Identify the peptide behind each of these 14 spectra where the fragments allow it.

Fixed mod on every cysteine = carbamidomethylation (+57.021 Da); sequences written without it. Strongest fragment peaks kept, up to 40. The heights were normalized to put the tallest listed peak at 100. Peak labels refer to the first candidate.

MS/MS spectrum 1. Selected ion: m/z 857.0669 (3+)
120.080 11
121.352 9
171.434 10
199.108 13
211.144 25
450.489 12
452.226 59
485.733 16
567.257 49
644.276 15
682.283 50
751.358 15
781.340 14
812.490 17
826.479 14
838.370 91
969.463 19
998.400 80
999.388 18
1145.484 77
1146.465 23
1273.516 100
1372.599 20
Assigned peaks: 120.080 (imm(F)) | 199.108 (internal TP) | 211.144 (internal PL) | 452.226 (y_4) | 567.257 (y_5) | 644.276 (b_6) | 682.283 (y_6) | 781.340 (y_7) | 838.370 (y_8) | 969.463 (b_9-H2O) | 998.400 (y_9) | 1145.484 (y_10) | 1273.516 (y_12) | 1372.599 (y_13)
Best candidate: VNEDSVEITPLVGAFCGVDDGYGR (highly likely)
Elemental formula: C110H169N29O40S
Precursor mass error: -0.5 ppm
Precursor neutral mass: 2568.179 Da

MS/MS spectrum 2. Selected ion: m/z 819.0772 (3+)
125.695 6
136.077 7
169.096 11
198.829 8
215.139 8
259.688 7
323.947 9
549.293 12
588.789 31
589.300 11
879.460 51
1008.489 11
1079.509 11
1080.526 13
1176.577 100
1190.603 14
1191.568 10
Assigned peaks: 169.096 (internal AP) | 549.293 (y_5) | 588.789 (y_12++) | 879.460 (b_9) | 1008.489 (y_10) | 1079.509 (y_11) | 1176.577 (y_12) | 1190.603 (b_12-H2O) | 1191.568 (b_12-NH3)
Best candidate: VPLPDNGSVIESAPADSSGIVESSK (about even)
Precursor neutral mass: 2454.210 Da

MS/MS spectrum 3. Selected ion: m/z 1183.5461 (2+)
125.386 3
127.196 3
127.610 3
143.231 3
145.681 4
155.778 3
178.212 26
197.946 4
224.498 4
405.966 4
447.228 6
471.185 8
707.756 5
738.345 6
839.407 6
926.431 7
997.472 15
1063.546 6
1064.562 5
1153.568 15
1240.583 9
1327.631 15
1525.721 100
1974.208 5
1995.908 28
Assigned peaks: 447.228 (y_4) | 471.185 (internal PGGSGD) | 738.345 (y_7) | 839.407 (y_8) | 926.431 (y_9) | 997.472 (y_10) | 1153.568 (y_12) | 1240.583 (y_13) | 1327.631 (y_14) | 1525.721 (y_16) | 1995.908 (y_22)
Best candidate: LEAGPGGSGDPTSSGVASTSGFQSGR (highly likely)
Elemental formula: C96H152N30O40
Precursor mass error: -0.2 ppm
Organism: Trichoplusia ni
Precursor neutral mass: 2365.078 Da

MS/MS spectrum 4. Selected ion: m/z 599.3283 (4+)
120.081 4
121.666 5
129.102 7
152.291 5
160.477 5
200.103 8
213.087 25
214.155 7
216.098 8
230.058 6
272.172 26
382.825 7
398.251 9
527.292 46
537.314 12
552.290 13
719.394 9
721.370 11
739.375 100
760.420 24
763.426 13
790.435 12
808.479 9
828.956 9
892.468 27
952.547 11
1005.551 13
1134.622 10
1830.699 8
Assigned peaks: 200.103 (internal AQ) | 213.087 (internal PD) | 272.172 (y_2) | 398.251 (b_4) | 527.292 (b_5) | 721.370 (b_7-H2O) | 739.375 (b_7) | 763.426 (y_7) | 892.468 (y_8) | 1005.551 (y_9)
Best candidate: RAGLEPDPLAQIQIESGPLHPR (highly likely)
Elemental formula: C105H172N32O32
Precursor mass error: +1.1 ppm
Precursor neutral mass: 2393.284 Da

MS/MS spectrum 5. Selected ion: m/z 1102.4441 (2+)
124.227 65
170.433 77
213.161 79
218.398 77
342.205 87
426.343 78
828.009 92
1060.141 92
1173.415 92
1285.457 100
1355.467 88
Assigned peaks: 213.161 (b_2) | 342.205 (b_3)
Best candidate: IVEVGEECDCGYDEIECK (about even)
Precursor neutral mass: 2202.874 Da

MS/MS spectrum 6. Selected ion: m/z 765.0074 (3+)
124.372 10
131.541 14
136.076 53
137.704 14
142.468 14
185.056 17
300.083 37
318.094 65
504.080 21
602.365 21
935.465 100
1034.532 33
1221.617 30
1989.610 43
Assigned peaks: 136.076 (imm(Y)) | 185.056 (b_2-H2O) | 300.083 (b_3-H2O) | 318.094 (b_3) | 602.365 (y_5) | 935.465 (y_8) | 1034.532 (y_9)
Best candidate: DSDYADFTSAWVMSDGKLER (about even)
Precursor neutral mass: 2292.000 Da

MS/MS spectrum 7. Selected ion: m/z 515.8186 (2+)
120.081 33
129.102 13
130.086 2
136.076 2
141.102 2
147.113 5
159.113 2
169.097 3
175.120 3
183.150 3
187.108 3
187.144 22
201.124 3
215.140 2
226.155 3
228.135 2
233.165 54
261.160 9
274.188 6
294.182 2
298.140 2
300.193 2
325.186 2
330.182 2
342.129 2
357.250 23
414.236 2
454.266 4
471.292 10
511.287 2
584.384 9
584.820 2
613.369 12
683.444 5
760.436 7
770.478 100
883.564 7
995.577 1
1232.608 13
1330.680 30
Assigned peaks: 120.081 (imm(F)) | 129.102 (y_1-H2O) | 130.086 (y_1-NH3) | 147.113 (y_1) | 159.113 (internal SV-CO) | 169.097 (internal SV-H2O) | 187.108 (internal SV) | 201.124 (internal IS) | 228.135 (internal IN) | 233.165 (a_2) | 261.160 (b_2) | 300.193 (internal ISV) | 325.186 (internal INP) | 330.182 (b_3-H2O) | 357.250 (y_3) | 414.236 (internal SVIN) | 454.266 (y_4-NH3) | 471.292 (y_4) | 683.444 (y_6) | 770.478 (y_7) | 883.564 (y_8)
Best candidate: FISVINPIK (almost certain)
Elemental formula: C50H83N11O12
Precursor mass error: +0.4 ppm
Precursor neutral mass: 1029.623 Da

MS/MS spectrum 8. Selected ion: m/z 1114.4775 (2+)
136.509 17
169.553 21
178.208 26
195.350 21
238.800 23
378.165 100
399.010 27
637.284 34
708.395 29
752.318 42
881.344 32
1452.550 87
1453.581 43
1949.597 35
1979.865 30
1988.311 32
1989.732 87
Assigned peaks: 378.165 (b_3) | 637.284 (y_6) | 752.318 (y_7) | 881.344 (y_8) | 1452.550 (y_14)
Best candidate: VYDIDGIGEDNGVEDDSSSNK (highly likely)
Elemental formula: C90H138N24O42
Precursor mass error: +0.2 ppm
Organism: Trichoplusia ni
Precursor neutral mass: 2226.940 Da

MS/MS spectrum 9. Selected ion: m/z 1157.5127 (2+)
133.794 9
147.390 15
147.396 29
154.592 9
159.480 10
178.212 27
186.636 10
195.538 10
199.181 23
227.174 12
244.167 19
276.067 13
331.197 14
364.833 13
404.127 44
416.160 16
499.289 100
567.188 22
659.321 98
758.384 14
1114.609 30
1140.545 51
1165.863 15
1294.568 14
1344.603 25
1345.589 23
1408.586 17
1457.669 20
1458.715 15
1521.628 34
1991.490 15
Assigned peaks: 199.181 (a_2) | 227.174 (b_2) | 244.167 (y_2) | 331.197 (y_3) | 416.160 (internal CPAS) | 499.289 (y_5) | 567.188 (internal DCQY) | 659.321 (y_6) | 758.384 (y_7) | 1408.586 (y_12) | 1457.669 (y_13-CH4SO)
Best candidate: IIDCQYIDSDM[Oxidation]WVCPASPK (highly likely)
Elemental formula: C100H152N24O33S3
Precursor mass error: -0.3 ppm
Organism: Trichoplusia ni
Precursor neutral mass: 2313.011 Da

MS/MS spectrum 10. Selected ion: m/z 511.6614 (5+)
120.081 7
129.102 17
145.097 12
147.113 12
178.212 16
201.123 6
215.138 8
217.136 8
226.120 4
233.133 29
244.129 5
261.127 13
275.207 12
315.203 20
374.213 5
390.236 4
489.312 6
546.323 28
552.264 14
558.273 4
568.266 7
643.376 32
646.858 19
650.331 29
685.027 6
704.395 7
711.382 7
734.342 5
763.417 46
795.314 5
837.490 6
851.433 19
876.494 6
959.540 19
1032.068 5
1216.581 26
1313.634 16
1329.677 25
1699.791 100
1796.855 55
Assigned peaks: 129.102 (y_1-H2O) | 147.113 (y_1) | 215.138 (internal LT) | 244.129 (internal DK) | 275.207 (y_2) | 390.236 (y_3) | 489.312 (y_4) | 546.323 (y_5) | 643.376 (y_6) | 646.858 (y_12++) | 685.027 (y_18+++) | 704.395 (y_13++) | 837.490 (y_8) | 1699.791 (b_14-H2O) | 1796.855 (b_15-H2O)
Best candidate: QEMLTMLHYDALRDPPPGVDKK (highly likely)
Elemental formula: C112H180N30O34S2
Precursor mass error: -0.5 ppm
Organism: Trichoplusia ni
Precursor neutral mass: 2553.271 Da

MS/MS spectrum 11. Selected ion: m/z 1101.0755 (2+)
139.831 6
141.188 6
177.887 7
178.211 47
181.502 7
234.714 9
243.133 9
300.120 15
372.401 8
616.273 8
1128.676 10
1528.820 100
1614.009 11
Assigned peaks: 243.133 (b_2) | 1528.820 (y_14)
Best candidate: EISETIPLVGELEDLSSLEK (about even)
Precursor neutral mass: 2200.136 Da

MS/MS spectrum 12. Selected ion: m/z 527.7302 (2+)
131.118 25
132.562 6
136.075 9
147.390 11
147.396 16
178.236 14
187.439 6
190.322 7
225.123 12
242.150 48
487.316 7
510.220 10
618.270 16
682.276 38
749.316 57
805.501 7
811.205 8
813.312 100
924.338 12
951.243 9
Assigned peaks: 225.123 (b_2-NH3) | 242.150 (b_2) | 510.220 (y_4) | 618.270 (y_6-CH4SO) | 682.276 (y_6) | 749.316 (y_7-CH4SO) | 813.312 (y_7) | 924.338 (y_8-NH3)
Best candidate: LQMGDEM[Oxidation]SK (highly likely)
Elemental formula: C41H71N11O17S2
Precursor mass error: -1.2 ppm
Precursor neutral mass: 1053.446 Da

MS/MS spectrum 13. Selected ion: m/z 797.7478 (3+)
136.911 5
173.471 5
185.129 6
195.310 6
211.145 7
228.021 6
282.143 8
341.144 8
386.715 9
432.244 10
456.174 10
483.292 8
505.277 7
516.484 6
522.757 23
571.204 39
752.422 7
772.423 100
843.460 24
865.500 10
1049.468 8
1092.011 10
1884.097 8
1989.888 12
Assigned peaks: 185.129 (internal LA) | 211.145 (internal LP) | 341.144 (internal PQD) | 386.715 (y_8++) | 432.244 (y_4) | 456.174 (internal PQDD) | 571.204 (internal PQDDD) | 752.422 (b_7) | 772.423 (y_8) | 843.460 (y_9) | 865.500 (b_8)
Best candidate: ELPLPTTIPQDDDLAPTAAGIDK (about even)
Precursor neutral mass: 2390.222 Da

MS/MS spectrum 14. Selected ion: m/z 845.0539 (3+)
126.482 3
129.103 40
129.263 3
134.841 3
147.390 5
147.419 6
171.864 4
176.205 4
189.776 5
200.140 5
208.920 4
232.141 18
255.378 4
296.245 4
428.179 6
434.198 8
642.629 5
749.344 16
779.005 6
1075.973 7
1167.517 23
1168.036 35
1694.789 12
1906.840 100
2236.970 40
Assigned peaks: 200.140 (b_2) | 232.141 (y_2) | 428.179 (internal PSAGD) | 434.198 (y_4) | 749.344 (y_7) | 1167.517 (y_22++) | 1906.840 (y_17) | 2236.970 (y_21)
Best candidate: AKPSAGDPDDRMESIVDISDSDGR (highly likely)
Elemental formula: C101H165N31O43S
Precursor mass error: +0.0 ppm
Organism: Trichoplusia ni
Precursor neutral mass: 2532.140 Da

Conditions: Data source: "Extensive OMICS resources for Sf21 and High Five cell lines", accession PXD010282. Organisms in this study: Spodoptera frugiperda and Trichoplusia ni. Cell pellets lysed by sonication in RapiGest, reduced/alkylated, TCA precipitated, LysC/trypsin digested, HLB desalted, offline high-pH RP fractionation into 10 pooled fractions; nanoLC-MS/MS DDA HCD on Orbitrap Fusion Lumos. Enzyme: trypsin. Fragment m/z values are singly charged equivalents where a charge could be assigned, and as recorded otherwise.